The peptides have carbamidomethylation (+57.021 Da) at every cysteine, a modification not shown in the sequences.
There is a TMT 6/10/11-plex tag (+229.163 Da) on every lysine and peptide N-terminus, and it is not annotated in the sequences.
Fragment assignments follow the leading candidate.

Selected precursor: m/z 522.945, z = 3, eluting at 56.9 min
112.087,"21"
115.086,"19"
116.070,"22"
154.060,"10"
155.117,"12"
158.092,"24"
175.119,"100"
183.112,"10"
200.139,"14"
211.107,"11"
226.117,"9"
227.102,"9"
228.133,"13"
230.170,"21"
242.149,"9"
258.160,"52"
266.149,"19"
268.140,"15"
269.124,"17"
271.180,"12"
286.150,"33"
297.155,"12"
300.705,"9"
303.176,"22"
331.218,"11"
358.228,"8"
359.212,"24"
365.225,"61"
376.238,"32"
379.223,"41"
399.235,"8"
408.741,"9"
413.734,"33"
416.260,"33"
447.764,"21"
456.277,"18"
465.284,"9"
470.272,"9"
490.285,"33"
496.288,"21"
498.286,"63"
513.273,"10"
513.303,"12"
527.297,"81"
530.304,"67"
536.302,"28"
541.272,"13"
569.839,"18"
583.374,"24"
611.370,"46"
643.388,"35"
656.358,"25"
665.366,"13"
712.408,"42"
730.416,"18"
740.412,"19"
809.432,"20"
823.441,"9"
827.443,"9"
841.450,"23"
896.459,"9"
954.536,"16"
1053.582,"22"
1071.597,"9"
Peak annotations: 175.119 -> y1, 303.176 -> y2, 416.260 -> y3, 530.304 -> y4, 643.388 -> y5, 359.212 -> b1, 258.160 -> b2^2, 379.223 -> b4^2, 158.092 -> y1-NH3, 286.150 -> y2-NH3, 399.235 -> y3-NH3, 513.273 -> y4-NH3, 712.408 -> y6-H3PO4, 841.450 -> y7-H3PO4, 954.536 -> y8-H3PO4, 498.286 -> b2-NH3, 611.370 -> b3-NH3, 740.412 -> b4-NH3, 413.734 -> b5-H3PO4^2, 470.272 -> b6-H3PO4^2, 1053.582 -> b7-H3PO4, 527.297 -> b7-H3PO4^2, 331.218 -> a1, 490.285 -> p-H3PO4^3, 200.139 -> int. LN-CO, 228.133 -> int. LN, 242.149 -> int. IQ, 112.087 -> immonium R-NH3, 230.170 -> whole tag
Suggested sequence: ERLES(+79.97)LNIQR
Confidence in the match: firm
Runners-up: n/a
Mods: phosphorylation on S5 | Share of listed intensity explained: 62% | Bond coverage: 8 of 9 | Source protein: Eukaryotic translation initiation factor 3 subunit A (EIF3A, Q14152) | Species: Homo sapiens | Measured neutral mass: 1565.813 Da

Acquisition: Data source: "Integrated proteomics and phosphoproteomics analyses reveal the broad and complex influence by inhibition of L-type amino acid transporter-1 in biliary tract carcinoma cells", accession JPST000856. The origin of the sample is Homo sapiens. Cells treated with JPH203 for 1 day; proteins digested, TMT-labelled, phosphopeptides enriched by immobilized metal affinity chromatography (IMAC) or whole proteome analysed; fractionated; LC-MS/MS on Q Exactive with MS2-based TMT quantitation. Sample conditions: strain: KKU-100; material: biliary tract cancer cells; extract: IMAC phosphopeptide enrichment. Protease used: trypsin. Measurements were performed with Q Exactive as the instrument.